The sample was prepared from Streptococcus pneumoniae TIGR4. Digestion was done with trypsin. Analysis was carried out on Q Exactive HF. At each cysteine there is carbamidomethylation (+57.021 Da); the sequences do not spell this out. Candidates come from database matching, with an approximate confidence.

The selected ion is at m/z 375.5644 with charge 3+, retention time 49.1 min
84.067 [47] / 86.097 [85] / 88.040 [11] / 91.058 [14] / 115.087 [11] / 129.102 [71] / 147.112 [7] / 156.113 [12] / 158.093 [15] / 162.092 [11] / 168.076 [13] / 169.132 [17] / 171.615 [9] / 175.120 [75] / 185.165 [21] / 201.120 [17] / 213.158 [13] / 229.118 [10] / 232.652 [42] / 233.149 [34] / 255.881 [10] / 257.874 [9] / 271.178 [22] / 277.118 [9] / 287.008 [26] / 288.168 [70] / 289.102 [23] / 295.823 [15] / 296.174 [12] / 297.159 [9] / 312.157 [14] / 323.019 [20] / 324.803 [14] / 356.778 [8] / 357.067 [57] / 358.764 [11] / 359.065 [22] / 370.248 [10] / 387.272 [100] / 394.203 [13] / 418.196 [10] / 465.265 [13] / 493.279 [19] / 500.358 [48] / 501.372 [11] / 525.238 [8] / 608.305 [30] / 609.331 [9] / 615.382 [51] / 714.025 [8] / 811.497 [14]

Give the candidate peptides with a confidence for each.
QGKPVDIVLR (firm)

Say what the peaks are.
175.12  y1+ +R
387.27  y3+ +VL
500.36  y4+ +I
615.38  y5+ +D
811.50  y7+ +PV
271.18  y2-NH3+
370.25  y3-NH3+
168.08  b2-H2O+
296.17  b3-H2O+
297.16  b3-NH3+
394.20  b4-NH3+
493.28  b5-NH3+
608.31  b6-NH3+
158.09  a2+
185.17  internal-IV-CO
213.16  internal-IV
229.12  internal-DI
312.16  internal-PVD
86.10  immonium L/I
88.04  immonium D